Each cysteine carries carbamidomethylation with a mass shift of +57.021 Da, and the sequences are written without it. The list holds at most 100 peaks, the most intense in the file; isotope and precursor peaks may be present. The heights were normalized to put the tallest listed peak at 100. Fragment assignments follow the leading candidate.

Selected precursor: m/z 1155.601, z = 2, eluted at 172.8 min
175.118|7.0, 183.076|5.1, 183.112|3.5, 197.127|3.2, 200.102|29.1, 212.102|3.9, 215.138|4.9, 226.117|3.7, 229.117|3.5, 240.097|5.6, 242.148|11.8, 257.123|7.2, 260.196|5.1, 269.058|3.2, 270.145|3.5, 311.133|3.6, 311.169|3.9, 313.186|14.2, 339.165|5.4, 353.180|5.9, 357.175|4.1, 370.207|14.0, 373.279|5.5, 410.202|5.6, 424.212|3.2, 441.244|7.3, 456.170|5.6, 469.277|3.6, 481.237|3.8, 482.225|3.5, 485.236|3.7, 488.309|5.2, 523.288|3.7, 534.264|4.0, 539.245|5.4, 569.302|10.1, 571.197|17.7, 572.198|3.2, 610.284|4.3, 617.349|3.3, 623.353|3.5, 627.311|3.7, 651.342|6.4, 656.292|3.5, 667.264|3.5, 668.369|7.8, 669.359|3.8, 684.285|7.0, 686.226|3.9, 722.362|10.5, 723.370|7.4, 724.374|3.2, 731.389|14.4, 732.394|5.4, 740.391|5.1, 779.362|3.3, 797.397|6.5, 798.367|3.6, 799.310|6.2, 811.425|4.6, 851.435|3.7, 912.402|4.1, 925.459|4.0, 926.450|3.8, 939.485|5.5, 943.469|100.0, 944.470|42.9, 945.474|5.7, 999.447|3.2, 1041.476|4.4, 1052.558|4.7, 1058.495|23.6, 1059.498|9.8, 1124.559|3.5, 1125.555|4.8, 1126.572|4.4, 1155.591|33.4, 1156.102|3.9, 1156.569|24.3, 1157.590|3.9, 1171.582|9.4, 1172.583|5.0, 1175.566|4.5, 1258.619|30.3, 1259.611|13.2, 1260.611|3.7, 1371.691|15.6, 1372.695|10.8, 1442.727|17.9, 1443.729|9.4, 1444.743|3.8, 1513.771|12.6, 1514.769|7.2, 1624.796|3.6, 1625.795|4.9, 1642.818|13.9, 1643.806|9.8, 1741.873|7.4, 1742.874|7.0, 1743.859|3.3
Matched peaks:
- 183.076: b2-NH3
- 200.102: b2
- 229.117: int VE
- 242.148: int QL
- 257.123: int QQ
- 260.196: y2
- 313.186: b3
- 339.165: int QVE-H2O
- 357.175: int QVE
- 370.207: int QLQ
- 373.279: y3
- 424.212: b4-NH3
- 441.244: b4
- 456.170: int PDNE
- 469.277: int LQQV
- 485.236: int QQVE
- 488.309: y4
- 569.302: b5
- 571.197: int PDNED
- 572.198: int PDNED iso1
- 617.349: y5
- 651.342: b6-NH3
- 668.369: b6
- 684.285: int PDNEDL
- 731.389: y6
- 732.394: y6 iso1
- 925.459: y8-H2O
- 926.450: y8-NH3
- 939.485: b9
- 943.469: y8
- 944.470: y8 iso1
- 945.474: y8 iso2
- 1041.476: y9-NH3
- 1052.558: b10
- 1058.495: y9
- 1059.498: y9 iso1
- 1155.591: precursor²⁺
- 1156.102: precursor²⁺ iso1
- 1171.582: y10
- 1172.583: y10 iso1
- 1258.619: y11
- 1371.691: y12
- 1372.695: y12 iso1
- 1442.727: y13
- 1443.729: y13 iso1
- 1444.743: y13 iso2
- 1513.771: y14
- 1514.769: y14 iso1
- 1624.796: y15-H2O
- 1625.795: y15-NH3
- 1642.818: y15
- 1741.873: y16
- 1742.874: y16 iso1
Hits:
  AQLQQVEAALSIDPDNEDLLK, probability 0.99
Modified residues: none
Theoretical neutral mass: 2309.1751 Da
Explained intensity: 72%
Backbone bonds with an ion: 17 of 20
Protein's organism: Danio rerio
Order not fixed by the main ion series: A1-Q2, P14-D15, L20-K21

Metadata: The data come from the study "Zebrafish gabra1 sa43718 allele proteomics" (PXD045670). The sample was taken from Danio rerio. Sample details: material: whole brain homogenate. Enzyme: trypsin. MS instrument: Q Exactive.